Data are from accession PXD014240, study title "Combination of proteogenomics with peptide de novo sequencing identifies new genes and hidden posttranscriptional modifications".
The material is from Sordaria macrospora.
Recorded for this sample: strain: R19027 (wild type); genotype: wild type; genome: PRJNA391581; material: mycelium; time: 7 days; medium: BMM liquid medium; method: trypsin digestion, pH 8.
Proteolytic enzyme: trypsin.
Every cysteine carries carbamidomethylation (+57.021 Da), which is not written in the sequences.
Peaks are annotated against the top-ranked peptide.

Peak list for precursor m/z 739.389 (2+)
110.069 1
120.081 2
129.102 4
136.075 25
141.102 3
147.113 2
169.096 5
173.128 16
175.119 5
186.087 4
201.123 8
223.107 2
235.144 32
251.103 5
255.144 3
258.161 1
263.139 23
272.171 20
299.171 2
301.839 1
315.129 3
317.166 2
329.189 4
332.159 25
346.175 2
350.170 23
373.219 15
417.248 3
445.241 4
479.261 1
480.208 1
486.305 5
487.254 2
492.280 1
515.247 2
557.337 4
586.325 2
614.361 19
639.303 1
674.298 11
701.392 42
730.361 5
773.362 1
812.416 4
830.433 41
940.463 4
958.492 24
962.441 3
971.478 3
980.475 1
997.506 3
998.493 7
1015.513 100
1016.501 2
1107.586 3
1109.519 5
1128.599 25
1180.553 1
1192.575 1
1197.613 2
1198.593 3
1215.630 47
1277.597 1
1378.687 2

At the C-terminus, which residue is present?
Arginine [R].

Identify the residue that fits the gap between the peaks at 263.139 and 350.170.
Gap 87.031: serine (S), residue mass 87.032.

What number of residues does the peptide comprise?
Length: 14 residues.

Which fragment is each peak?
ion	m/z
y1	175.119
y2	272.171
y3	373.219
y4	486.305
y5	557.337
y6	614.361
y7	701.392
y8	830.433
y9	958.492
y10	1015.513
y11	1128.599
y12	1215.630
y13	1378.687
b2	263.139
b3	350.170
y2-NH3	255.144
y10-H2O	997.506
y10-NH3	998.493
y12-H2O	1197.613
b3-H2O	332.159
b4-H2O	445.241
a2	235.144
int. SL-CO	173.128
int. GQ	186.087
int. SL	201.123
int. YS-CO	223.107
int. YS	251.103
int. LGQ	299.171
int. GQE	315.129
immonium Y	136.075

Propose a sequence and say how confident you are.
VYSLGQESGALTPR (0.99)